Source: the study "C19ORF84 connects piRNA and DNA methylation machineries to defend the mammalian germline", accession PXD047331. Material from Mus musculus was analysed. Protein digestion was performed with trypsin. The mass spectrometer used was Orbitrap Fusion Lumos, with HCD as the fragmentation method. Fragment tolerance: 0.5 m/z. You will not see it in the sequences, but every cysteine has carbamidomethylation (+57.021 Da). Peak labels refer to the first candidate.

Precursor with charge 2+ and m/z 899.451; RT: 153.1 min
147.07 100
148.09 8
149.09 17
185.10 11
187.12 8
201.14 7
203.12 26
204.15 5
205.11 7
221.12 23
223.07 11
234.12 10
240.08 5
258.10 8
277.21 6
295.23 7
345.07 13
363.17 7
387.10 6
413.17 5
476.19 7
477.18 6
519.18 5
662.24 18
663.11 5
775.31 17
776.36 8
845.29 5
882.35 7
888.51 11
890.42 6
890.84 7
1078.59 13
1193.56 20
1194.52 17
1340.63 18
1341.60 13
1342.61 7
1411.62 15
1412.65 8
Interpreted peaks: 147.07 y1; 234.12 y2; 363.17 y3; 476.19 y4; 662.24 y6; 775.31 y7; 888.51 y8; 1078.59 y9; 1340.63 y11; 1411.62 y12; 201.14 b2; 258.10 b3; 387.10 b4; 345.07 y3-H2O; 240.08 b3-H2O; 882.35 a8; 1193.56 y10 or b11; 890.42 prec-H2O++; 663.11 y6 isotope; 776.36 y7 isotope; 1341.60 y11 isotope; 1412.65 y12 isotope
Best hit: LSGEAFDW[+3.9949]LLGEIESK (90%)
Elemental formula: C81H124N18O28
Theoretical neutral mass: 1796.8832 Da
Explained intensity: 64%
Cleavages seen: 12 of 15
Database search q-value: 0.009
Residues whose order the peaks leave open: L1-S2, F6-D7, G11-E12